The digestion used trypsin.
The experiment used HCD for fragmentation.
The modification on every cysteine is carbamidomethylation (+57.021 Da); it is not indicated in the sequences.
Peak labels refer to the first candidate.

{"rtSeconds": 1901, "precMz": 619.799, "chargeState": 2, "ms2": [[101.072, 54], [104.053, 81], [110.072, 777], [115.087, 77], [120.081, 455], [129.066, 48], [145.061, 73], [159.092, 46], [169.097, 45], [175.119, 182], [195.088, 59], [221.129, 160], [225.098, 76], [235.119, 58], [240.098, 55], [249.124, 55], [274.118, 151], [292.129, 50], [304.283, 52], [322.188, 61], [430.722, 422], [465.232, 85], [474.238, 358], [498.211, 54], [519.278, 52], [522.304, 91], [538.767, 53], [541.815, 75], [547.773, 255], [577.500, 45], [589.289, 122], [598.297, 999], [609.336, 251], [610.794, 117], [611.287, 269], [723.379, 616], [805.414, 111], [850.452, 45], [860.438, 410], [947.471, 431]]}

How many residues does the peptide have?
Its length is 10 residues.

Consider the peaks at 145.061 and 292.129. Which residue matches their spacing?
Observed difference: 147.068. Matching residue: phenylalanine (F). Residue mass: 147.068.

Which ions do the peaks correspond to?
y1 +R	175.119
y2 +F	322.188
y4 +SL	522.304
y5 +S	609.336
y6 +N	723.379
y7 +H	860.438
y7^2	430.722
y8 +S	947.471
y8^2	474.238
y9^2 +F	547.773
b1 +(+43.01)-T	145.061
b2 +F	292.129
y8-H2O^2	465.232
y9-H2O^2	538.767
b2-H2O	274.118
b4-H2O	498.211
p-H2O^2	610.794
p-NH3^2	611.287
int SH	225.098
immonium H	110.072
immonium F	120.081

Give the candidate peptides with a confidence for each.
1. (+43.01)-TFSHNSSLFR 0.99

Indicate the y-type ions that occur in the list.
y1, y2, y4, y5, y6, y7, y8 and y9.

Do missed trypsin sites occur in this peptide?
Missed sites: 0.

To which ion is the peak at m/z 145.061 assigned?
The ion at m/z 145.061 is b1, corresponding to the first residue (T), charge 1+.

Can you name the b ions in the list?
b1 and b2.